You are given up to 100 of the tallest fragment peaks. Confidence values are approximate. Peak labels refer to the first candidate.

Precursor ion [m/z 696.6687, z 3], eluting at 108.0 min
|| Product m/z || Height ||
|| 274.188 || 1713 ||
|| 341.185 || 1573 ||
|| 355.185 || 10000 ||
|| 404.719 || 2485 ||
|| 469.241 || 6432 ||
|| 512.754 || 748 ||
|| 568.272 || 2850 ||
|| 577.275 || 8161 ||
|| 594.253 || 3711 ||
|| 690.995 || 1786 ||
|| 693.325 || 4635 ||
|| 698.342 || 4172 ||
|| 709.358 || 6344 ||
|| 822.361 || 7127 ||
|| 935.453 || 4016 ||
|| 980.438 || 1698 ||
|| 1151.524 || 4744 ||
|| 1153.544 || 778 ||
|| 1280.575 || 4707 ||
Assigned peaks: 594.253 y5, 693.325 y6 +V, 822.361 y7 +E, 935.453 y8 +I, 1151.524 y10 +SE, 1280.575 y11 +E, 980.438 y18++, 709.358 b7, 355.185 b7++, 404.719 b8++ +V, 469.241 b9++ +E, 512.754 b10++ +S, 1153.544 b11 +E, 577.275 b11++, 698.342 b13++ +IE, 568.272 b11-H2O++, 690.995 p-NH3+++
Best candidate: KGGEISHVESEIEVSC(cam)EAK, 99%
Mods: carbamidomethylation on C16; Molecular formula: C86H142N24O34S; Theoretical neutral mass: 2086.9841 Da; Matched intensity: 96%; Cleavages seen: 9 of 18; Species: Pseudomonas putida; Observed mass: 2086.984 Da

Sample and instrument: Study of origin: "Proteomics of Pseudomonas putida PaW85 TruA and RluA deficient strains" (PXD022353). Sample from Pseudomonas putida KT2440. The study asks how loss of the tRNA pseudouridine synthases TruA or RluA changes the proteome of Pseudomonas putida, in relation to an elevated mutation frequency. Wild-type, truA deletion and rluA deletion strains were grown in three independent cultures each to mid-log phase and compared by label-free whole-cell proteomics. Recorded for this sample: strain: PaW85 (KT2440 isogenic); material: whole cells; genotype: truA deletion; medium: M9 glucose + casamino acids; time: mid-log phase. Digestion: trypsin. Tandem mass spectra were obtained on LTQ Orbitrap XL.